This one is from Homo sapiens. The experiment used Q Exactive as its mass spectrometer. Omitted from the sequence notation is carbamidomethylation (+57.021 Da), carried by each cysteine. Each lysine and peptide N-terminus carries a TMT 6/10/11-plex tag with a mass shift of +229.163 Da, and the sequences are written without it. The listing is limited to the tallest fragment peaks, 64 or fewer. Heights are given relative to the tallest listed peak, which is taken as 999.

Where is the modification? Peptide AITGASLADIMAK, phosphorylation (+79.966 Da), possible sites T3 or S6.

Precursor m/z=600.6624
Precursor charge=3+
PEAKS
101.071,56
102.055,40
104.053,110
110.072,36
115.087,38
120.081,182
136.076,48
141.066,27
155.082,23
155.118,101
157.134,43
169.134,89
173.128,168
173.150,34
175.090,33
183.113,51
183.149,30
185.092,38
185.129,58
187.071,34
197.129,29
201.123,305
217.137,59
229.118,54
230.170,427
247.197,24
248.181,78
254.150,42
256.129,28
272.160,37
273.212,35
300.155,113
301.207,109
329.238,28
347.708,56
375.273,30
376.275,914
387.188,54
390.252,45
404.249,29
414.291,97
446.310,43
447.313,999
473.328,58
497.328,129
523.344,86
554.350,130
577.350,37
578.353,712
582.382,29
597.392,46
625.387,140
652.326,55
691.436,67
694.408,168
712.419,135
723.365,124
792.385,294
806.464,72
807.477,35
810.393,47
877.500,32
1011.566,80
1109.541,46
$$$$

Putting the modification on T3 matches b4 at 652.326 and b5 at 723.365; putting it on S6 does not. The modification sits at T3, so the peptide is AIT[Phospho]GASLADIMAK.

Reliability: 0.99
Assigned peaks: 376.28 is y1; 447.31 is y2; 578.35 is y3; 691.44 is y4; 806.46 is y5; 877.50 is y6; 301.21 is b1; 414.29 is b2; 652.33 is b4; 723.37 is b5; 810.39 is b6; 1109.54 is b9; 497.33 is b3-H3PO4; 554.35 is b4-H3PO4; 625.39 is b5-H3PO4; 712.42 is b6-H3PO4; 792.39 is b6-H2O; 1011.57 is b9-H3PO4; 273.21 is a1; 157.13 is int. LA-CO; 173.13 is int. SL-CO; 183.11 is int. SL-H2O; 185.13 is int. LA; 187.07 is int. AD; 201.12 is int. SL; 229.12 is int. DI; 254.15 is int. ASL-H2O; 272.16 is int. ASL; 300.16 is int. LAD; 387.19 is int. SLAD; 104.05 is Imm-M; 230.17 is cleaved tag; 807.48 is y5 isotope